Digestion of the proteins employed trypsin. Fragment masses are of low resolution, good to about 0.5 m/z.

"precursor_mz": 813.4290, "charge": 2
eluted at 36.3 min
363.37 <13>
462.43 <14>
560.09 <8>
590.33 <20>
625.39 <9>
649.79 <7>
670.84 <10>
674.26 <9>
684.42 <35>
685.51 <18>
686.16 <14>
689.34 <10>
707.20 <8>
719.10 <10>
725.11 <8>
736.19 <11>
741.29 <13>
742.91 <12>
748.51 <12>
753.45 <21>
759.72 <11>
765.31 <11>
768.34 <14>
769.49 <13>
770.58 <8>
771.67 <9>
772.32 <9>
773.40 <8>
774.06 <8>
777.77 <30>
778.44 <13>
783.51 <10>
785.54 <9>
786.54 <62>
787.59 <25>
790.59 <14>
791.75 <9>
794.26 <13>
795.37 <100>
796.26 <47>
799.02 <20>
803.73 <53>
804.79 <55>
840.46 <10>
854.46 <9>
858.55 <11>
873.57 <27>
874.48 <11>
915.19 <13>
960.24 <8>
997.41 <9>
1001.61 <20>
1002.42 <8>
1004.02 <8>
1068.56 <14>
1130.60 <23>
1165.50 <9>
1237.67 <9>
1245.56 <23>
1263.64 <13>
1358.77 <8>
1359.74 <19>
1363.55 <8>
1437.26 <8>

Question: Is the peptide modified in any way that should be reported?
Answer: No modifications to list.

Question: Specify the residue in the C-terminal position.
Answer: The residue is arginine (R).

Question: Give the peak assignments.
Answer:
  462.43 y4
  590.33 y5 +Q
  689.34 y6 +V
  786.54 y7 +P
  873.57 y8 +S
  1001.61 y9 +Q
  1130.60 y10 +E
  1245.56 y11 +D
  1358.77 y12 +L
  777.77 y14++ +PV
  625.39 b6
  753.45 b7 +Q
  840.46 b8 +S
  1263.64 b12
  363.37 b4-H2O or y3
  804.79 parent-H2O++
  787.59 y7 13C
  874.48 y8 13C
  1002.42 y9 13C

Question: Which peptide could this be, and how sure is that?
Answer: APVLDEQSPVQVTSR
ID confidence: confident

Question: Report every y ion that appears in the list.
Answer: y4, y5, y6, y7, y8, y9, y10, y11, y12 and y14.

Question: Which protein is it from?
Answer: Ferredoxin-type protein NapH (napH, P33934, Escherichia coli), residues 244 to 258.